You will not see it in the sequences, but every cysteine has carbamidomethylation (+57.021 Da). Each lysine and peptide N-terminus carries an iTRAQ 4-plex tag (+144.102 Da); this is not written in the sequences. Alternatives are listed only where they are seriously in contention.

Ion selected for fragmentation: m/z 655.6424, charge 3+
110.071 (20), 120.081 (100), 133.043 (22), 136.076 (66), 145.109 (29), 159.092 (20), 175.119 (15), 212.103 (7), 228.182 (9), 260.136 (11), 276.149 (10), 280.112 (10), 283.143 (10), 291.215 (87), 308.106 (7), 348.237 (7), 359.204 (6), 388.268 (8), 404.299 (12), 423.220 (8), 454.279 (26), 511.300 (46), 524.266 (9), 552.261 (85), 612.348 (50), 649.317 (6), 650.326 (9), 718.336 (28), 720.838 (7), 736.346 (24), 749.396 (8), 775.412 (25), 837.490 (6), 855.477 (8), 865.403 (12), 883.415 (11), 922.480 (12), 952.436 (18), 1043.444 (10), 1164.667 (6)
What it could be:
- MFEPSFCFYTGYK - 99%
Calculated monoisotopic mass: 1963.9092 Da
Intensity explained: 78%
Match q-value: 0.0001
Organism: Mus musculus
Observed mass: 1963.905 Da
Fragment annotation: y(1) at 291.215, y(2) at 454.279, y(3) at 511.300, y(4) at 612.348, y(5) at 775.412, y(6) at 922.480, b(1) at 276.149, b(2) at 423.220, b(3) at 552.261, b(4) at 649.317, b(5) at 736.346, b(6) at 883.415, b(7) at 1043.444, b(5)-H2O at 718.336, b(6)-H2O at 865.403, a(3) at 524.266, FC-CO internal at 280.112, FC internal at 308.106, F immonium at 120.081, C(cam) immonium at 133.043, Y immonium at 136.076, cleaved tag at 145.109

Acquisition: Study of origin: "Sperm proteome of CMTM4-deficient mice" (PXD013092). The sample comes from Mus musculus. Experimental condition: material: sperm; itraq mix: Cmtm4 knockout and wild type. The proteins were cleaved with trypsin. The mass spectrometer was Q Exactive.